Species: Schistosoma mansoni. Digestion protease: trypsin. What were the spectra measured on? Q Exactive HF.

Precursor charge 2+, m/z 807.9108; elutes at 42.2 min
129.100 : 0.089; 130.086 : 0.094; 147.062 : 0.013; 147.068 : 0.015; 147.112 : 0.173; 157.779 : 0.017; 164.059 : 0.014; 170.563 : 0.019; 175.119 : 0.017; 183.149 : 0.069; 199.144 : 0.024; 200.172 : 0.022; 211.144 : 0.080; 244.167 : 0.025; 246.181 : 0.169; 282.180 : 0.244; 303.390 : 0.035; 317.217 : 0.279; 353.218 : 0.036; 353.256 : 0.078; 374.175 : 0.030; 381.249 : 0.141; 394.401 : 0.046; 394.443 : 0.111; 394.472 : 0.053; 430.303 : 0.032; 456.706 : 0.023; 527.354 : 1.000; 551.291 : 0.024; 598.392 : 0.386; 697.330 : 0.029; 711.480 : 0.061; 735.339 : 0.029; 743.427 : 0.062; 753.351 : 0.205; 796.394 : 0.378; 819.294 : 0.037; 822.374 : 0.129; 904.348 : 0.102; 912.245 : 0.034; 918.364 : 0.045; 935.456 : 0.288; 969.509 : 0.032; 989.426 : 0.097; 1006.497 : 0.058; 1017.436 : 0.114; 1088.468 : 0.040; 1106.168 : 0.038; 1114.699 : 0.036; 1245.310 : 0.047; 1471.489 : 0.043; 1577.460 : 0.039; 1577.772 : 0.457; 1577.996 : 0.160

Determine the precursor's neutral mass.
1613.807 Da, which is the difference m/z − 1.00728 multiplied by 2.

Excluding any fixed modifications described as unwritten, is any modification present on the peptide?
Yes. Modification entry: trioxidation on C8.

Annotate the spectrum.
147.112,y(1)
246.181,y(2)
317.217,y(3)
430.303,y(4)
527.354,y(5)
598.392,y(6)
711.480,y(7)
199.144,b(2)
551.291,b(5)
753.351,b(7)
904.348,b(8)
1017.436,b(9)
1088.468,b(10)
130.086,y(1)-NH3
735.339,b(7)-H2O
183.149,internal PI-CO
211.144,internal PI
282.180,internal LAP
353.218,internal APIA
381.249,internal PIAV

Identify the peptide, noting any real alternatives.
1. VVSQHSDC(+47.98)LAPIAVK - 90%

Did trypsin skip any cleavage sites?
None were missed.

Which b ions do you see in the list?
b2, b5, b7, b8, b9 and b10.